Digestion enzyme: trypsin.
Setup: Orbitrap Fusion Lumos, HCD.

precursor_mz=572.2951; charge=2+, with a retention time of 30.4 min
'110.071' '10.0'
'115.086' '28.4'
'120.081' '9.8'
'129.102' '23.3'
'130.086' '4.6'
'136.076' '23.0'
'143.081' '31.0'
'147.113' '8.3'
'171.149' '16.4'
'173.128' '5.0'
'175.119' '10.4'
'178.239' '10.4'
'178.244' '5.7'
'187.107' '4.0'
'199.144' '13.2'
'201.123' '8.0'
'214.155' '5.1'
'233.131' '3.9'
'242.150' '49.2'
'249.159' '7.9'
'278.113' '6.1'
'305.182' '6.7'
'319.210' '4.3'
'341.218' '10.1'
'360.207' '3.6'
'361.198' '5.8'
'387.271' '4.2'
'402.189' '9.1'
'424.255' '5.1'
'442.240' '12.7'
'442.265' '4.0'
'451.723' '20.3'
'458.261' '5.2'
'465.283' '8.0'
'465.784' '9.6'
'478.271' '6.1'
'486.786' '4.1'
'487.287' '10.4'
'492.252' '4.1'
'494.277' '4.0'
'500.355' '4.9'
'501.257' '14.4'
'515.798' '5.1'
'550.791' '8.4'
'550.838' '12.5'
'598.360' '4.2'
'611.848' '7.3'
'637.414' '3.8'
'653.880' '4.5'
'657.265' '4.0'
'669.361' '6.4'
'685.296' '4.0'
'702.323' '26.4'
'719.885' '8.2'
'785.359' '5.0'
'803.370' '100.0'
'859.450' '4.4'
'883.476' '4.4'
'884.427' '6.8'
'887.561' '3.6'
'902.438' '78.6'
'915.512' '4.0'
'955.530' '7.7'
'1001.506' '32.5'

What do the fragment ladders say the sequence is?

Precursor m/z = 572.2951, charge = 2+, neutral mass = 1142.576 Da.

Series: y; read from: C-terminus; start: water plus a proton (19.018):
y1 147.113: +128.095 = K
y3 305.182: +158.069 = a gap (could be A + S, or G + T, in either order)
y4 442.240: +137.058 = H
y6 702.323: +260.083 = a gap (could be E + M, in either order)
y7 803.370: +101.047 = T
y8 902.438: +99.068 = V
y9 1001.506: +99.068 = V
Interval from the last y ion to the full peptide (MH+): 142.08 = perhaps A + A

b ions: N-terminus first, starting mass one proton (1.007):
b? 143.081: +142.074 = perhaps A + A
b? 242.150: +99.069 = V
b? 341.218: +99.068 = V
b? 442.265: +101.047 = T

Sequence with mass gaps: [142.074]VVT[260.083]H[158.069]K.

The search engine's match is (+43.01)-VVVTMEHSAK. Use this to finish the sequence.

142.074 Da is (+43.01)-V, whose residues add up to 142.074.
260.083 Da is ME, whose residues add up to 260.083.
158.069 Da is SA, whose residues add up to 158.069.
Calculated mass 1142.575 Da; observed 1142.576 Da.

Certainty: 0.85
Annotation: 147.11 = y1+ | 305.18 = y3+ | 442.24 = y4+ | 702.32 = y6+ | 803.37 = y7+ | 402.19 = y7++ | 902.44 = y8+ | 451.72 = y8++ | 1001.51 = y9+ | 501.26 = y9++ | 143.08 = b1+ | 242.15 = b2+ | 341.22 = b3+ | 442.27 = b4+ | 129.10 = y1-H2O+ | 130.09 = y1-NH3+ | 201.12 = y2-NH3+ | 685.30 = y6-NH3+ | 785.36 = y7-H2O+ | 884.43 = y8-H2O+ | 492.25 = y9-H2O++ | 424.26 = b4-H2O+ | 115.09 = a1+ | 214.16 = a2+ | 171.15 = internal VV-CO | 199.14 = internal VV | 110.07 = imm H